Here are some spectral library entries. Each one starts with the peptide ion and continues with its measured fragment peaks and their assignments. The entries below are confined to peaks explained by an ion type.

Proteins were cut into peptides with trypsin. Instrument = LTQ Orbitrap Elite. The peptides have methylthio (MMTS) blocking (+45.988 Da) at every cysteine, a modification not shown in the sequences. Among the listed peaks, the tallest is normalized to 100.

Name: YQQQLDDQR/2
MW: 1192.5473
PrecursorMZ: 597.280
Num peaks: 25
136.08 65 immonium Y
175.12 9 y1
257.12 10 internal QQ
275.10 16 b2-NH3
286.15 2 y2-NH3
292.13 50 b2
303.18 50 y2
378.68 2 y6-H2O²⁺
403.16 3 b3-NH3
418.20 15 y3
420.19 10 b3
442.71 16 y7-H2O²⁺
451.72 3 y7²⁺
506.74 20 y8-H2O²⁺
515.74 5 y8²⁺
533.23 31 y4
548.25 4 b4
646.32 38 y5
661.33 2 b5
757.35 9 y6-NH3
774.38 43 y6
885.41 30 y7-NH3
902.43 100 y7
1013.47 20 y8-NH3
1030.50 4 y8
Assignment confidence: 0.99

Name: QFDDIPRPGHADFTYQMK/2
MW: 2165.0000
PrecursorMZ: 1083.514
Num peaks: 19
278.15 3 y2
406.21 3 y3
569.27 4 y4
619.27 2 b5
670.32 1 y5
774.38 3 y13²⁺
799.38 2 b14²⁺
817.39 5 y6
830.92 12 y14²⁺
872.42 3 b7
888.43 10 y15²⁺
936.42 9 b16-NH3²⁺
944.93 14 b16²⁺
1001.45 4 b17-H2O²⁺
1010.45 8 b17²⁺
1074.50 100 p-H2O²⁺
1294.60 2 y11
1349.62 5 b12
1547.74 5 y13
Assignment confidence: 0.90

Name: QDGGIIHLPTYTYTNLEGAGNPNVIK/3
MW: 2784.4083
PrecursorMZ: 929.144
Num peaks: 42
136.07 20 immonium Y
216.10 8 a2
244.09 6 b2
260.20 10 y2
265.12 6 internal TY
311.17 5 internal PNV
570.36 34 y5
584.31 6 b6
639.83 27 b12-H2O²⁺
648.83 14 b12²⁺
684.41 6 y6
704.34 5 b7-NH3
721.36 18 b7
730.37 7 b13²⁺
741.43 37 y7
771.88 28 b14-H2O²⁺
780.89 13 b14²⁺
812.47 17 y8
828.90 24 b15-H2O²⁺
834.45 24 b8
837.91 18 b15²⁺
869.48 100 y9
885.44 23 b16-H2O²⁺
894.45 20 b16²⁺
923.14 6 p-H2O³⁺
950.47 7 b17-NH3²⁺
958.97 6 b17²⁺
980.52 10 y10-H2O
998.53 88 y10
1015.52 7 b10-NH3
1032.54 5 b10
1111.61 24 y11
1178.59 8 b11-NH3
1195.60 11 b11
1208.63 6 y12-NH3
1225.65 23 y12
1278.64 12 b12-H2O
1296.66 11 b12
1326.70 16 y13
1441.71 6 b13-H2O
1459.73 9 b13
1489.77 5 y14
Assignment confidence: 0.99

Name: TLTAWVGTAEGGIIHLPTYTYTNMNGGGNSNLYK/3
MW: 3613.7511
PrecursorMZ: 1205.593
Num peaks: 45
159.09 5 immonium W
187.14 13 a2
215.14 10 b2
298.18 8 b3-H2O
310.18 3 y2
316.18 8 b3
359.17 7 internal TAW
369.21 17 b4-H2O
387.22 9 b4
458.24 3 internal TAWV
537.30 3 y4
545.31 8 a5
555.29 9 b5-H2O
573.30 10 b5
644.38 3 a6
654.36 8 b6-H2O
672.37 9 b6
729.40 2 b7
795.41 3 y7
852.42 2 y8
883.48 2 b9-H2O
909.44 6 y9
997.96 3 y18²⁺
1023.49 7 y10
1123.03 5 y20²⁺
1154.53 4 y11
1179.57 4 y21²⁺
1264.63 3 y23²⁺
1268.58 5 y12
1293.13 13 y24²⁺
1348.64 3 y25-H2O²⁺
1357.65 15 y25²⁺
1369.62 6 y13
1393.17 17 y26²⁺
1443.69 14 y27²⁺
1463.20 17 y28-H2O²⁺
1472.20 100 y28²⁺
1512.73 10 y29-H2O²⁺
1521.74 51 y29²⁺
1532.69 4 y14
1606.27 6 y30-NH3²⁺
1614.79 25 y30²⁺
1633.75 3 y15
1650.32 7 y31²⁺
1994.89 9 y18
Assignment confidence: 0.99